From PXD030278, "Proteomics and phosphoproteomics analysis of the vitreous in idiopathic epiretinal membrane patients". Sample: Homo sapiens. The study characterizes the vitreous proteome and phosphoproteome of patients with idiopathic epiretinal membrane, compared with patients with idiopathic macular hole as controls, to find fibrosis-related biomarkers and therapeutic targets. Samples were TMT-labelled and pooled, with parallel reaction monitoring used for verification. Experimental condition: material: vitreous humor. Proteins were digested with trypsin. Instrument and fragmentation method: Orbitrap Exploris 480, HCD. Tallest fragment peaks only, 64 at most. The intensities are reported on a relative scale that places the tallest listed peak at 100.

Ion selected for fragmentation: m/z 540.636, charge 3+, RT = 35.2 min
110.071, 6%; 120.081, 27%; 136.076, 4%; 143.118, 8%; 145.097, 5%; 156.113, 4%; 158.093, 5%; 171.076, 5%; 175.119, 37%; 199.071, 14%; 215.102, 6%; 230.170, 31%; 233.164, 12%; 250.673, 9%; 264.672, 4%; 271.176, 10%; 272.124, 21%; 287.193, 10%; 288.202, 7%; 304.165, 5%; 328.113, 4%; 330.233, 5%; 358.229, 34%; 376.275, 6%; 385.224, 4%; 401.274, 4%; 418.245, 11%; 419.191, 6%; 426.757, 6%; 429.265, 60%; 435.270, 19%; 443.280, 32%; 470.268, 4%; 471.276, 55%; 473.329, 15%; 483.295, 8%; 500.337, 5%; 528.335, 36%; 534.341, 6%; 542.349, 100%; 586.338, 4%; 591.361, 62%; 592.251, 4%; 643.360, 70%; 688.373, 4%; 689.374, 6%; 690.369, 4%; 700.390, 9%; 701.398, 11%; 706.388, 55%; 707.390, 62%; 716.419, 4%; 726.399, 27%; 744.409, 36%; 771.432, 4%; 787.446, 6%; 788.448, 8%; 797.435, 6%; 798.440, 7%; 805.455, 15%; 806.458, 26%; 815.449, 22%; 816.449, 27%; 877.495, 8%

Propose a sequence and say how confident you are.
{"[+229.1629]-QAVDTAVDGVFIR": "confident, 99%"}

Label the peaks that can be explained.
120.081 → immonium F
158.093 → y1-NH3
175.119 → y1
215.102 → internal-VD
230.170 → whole tag
271.176 → y2-NH3
272.124 → internal-VDG
288.202 → y2
304.165 → internal-GVF
330.233 → a1
358.229 → b1
401.274 → a2
418.245 → y3-NH3
419.191 → internal-DGVF
429.265 → b2
435.270 → y3
500.337 → a3
528.335 → b3
534.341 → y4
591.361 → y5
643.360 → b4
688.373 → y6-H2O
706.388 → y6
716.419 → a5
726.399 → b5-H2O
744.409 → b5
787.446 → y7-H2O
797.435 → b6-H2O
805.455 → y7
815.449 → b6

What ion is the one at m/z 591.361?
m/z 591.361 represents y5, namely the last 5 residues (GVFIR), charge 1+.

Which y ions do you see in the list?
y1, y2, y3, y4, y5, y6 and y7.

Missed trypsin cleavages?
None present.

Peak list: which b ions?
b1, b2, b3, b4, b5 and b6.